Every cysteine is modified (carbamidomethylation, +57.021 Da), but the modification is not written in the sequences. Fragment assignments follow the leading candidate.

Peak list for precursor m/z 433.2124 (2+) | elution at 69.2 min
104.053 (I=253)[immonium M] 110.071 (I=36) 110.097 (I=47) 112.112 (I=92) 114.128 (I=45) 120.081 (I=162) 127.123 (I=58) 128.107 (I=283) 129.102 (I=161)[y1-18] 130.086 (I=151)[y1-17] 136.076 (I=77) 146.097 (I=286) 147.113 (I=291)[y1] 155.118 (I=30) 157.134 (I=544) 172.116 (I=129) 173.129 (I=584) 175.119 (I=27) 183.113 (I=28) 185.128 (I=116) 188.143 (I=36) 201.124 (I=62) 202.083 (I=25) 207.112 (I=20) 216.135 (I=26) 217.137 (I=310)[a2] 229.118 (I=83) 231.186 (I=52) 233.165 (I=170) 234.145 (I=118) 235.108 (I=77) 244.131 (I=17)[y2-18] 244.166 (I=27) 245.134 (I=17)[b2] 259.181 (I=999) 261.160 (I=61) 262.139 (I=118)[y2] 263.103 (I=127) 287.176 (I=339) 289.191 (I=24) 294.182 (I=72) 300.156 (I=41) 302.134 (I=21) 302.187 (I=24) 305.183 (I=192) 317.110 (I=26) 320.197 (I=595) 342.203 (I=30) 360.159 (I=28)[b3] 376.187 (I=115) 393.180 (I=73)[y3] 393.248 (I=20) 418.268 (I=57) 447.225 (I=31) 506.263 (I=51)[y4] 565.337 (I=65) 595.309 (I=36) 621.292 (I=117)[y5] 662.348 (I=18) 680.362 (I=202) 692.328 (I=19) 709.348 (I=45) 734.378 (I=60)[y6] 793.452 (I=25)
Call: MIDLMDK - confident
Mods: none
Elemental formula: C36H64N8O12S2
Monoisotopic mass: 864.4085 Da
Precursor mass error: +2.0 ppm
Backbone bonds with an ion: 6 of 6
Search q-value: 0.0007
Protein: RNA helicase (A0A8R2LZM7)
Location: 186-192
Organism: Bombyx mori
Stretches of unproven order: none
Likely co-fragmented peptide: ALDFIASK/2 at m/z 432.74, with b2 185.128, y2 234.145, b3 300.156, y3 305.183, y4 418.268, b4 447.225, y5 565.337, y6 680.362

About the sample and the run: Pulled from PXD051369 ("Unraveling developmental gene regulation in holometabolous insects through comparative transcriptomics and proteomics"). Sample from Bombyx mori. The protease here was trypsin. Instrument: Orbitrap Exploris 480; fragmentation: HCD.